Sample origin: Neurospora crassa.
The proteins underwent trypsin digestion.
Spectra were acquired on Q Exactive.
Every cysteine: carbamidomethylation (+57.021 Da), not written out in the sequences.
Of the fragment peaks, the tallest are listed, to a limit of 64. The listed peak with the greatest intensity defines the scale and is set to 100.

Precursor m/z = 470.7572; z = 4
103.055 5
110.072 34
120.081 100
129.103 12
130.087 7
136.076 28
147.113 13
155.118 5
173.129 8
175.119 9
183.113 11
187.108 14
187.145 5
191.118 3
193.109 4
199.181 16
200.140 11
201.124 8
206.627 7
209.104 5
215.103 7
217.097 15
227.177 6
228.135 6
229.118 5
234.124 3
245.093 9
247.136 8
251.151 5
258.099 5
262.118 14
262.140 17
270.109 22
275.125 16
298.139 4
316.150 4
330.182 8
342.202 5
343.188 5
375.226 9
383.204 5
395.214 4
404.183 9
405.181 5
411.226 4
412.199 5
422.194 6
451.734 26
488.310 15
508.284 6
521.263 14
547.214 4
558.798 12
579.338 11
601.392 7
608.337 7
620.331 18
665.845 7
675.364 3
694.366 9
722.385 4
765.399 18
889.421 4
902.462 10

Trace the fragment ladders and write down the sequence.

The precursor ion (m/z 470.7572, charge 4+) has a neutral mass of 1879.000 Da.

Take water plus a proton (19.018) as the start and read the y series from the C-terminus:
y1 147.113: +128.095 = K
y2 262.140: +115.027 = D
y3 375.226: +113.086 = L/I
y4 488.310: +113.084 = L/I
y5 601.392: +113.082 = L/I
Last y -> MH+ (whole peptide): 1278.61 = a gap, left open

b fragments, read from the N-terminus, starting with one proton (1.007):
b2 275.125: +274.118 = a mass that would fit H + H
b3 422.194: +147.069 = F
b4 521.263: +99.069 = V
b5 620.331: +99.068 = V

b 620.331 plus y 601.392 differs from the neutral mass plus two protons by 659.29 = a gap, left open

Combined: <gap 274.118>FVV<gap 659.29>LLLDK. These steps give only the mass of each gap. L is written for L/I.

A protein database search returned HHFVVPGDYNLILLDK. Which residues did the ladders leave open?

The gap of 274.118 is HH, calculated 274.118.
The gap of 659.29 is PGDYNL, calculated 659.291.
Peptide mass: 1878.999 Da (calculated).

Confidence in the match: almost certain, 99%
Fragment matches:
147.11 → y1 +K
262.14 → y2 +D
375.23 → y3 +L
488.31 → y4 +L
601.39 → y5 +I
275.13 → b2 +HH
422.19 → b3 +F
521.26 → b4 +V
620.33 → b5 +V
129.10 → y1-H2O
130.09 → y1-NH3
404.18 → b3-H2O
199.18 → int(LI-CO)
200.14 → int(NL-CO)
201.12 → int(LD-CO)
227.18 → int(LI)
228.14 → int(NL)
229.12 → int(LD)
270.11 → int(PGD)
342.20 → int(LLD)
547.21 → int(PGDYN)
110.07 → imm H
120.08 → imm F
136.08 → imm Y